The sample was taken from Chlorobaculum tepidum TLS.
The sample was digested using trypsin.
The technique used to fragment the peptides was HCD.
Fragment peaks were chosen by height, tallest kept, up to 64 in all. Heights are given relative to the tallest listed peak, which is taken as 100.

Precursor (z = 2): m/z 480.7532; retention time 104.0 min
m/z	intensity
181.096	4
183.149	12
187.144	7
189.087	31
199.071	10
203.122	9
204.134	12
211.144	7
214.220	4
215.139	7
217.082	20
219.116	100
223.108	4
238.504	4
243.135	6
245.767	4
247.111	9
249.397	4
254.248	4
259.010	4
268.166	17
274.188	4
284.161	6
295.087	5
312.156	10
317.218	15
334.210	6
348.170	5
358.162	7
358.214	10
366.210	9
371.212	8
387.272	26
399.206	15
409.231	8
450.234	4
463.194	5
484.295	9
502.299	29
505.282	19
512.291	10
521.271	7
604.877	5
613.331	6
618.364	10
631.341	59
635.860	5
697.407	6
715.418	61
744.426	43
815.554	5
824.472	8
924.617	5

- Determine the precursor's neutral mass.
  In daltons, 959.492, from (m/z − 1.00728) × 2.

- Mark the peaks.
  189.087	a2
199.071	b2-H2O
217.082	b2
274.188	y2
312.156	b3-H2O
358.162	internal LED
387.272	y3
502.299	y4
613.331	y5-H2O
631.341	y5
744.426	y6

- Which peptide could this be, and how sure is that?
  DTLEDLVR
Reliability: almost certain
Also possible: nothing close
Probable second peptide in the scan: M[Oxidation]VPLGMLGK, charge 2, m/z 481.26; its peaks: y2 204.134, b2 247.111, y3 317.218, y5 505.282, y6 618.364, y7 715.418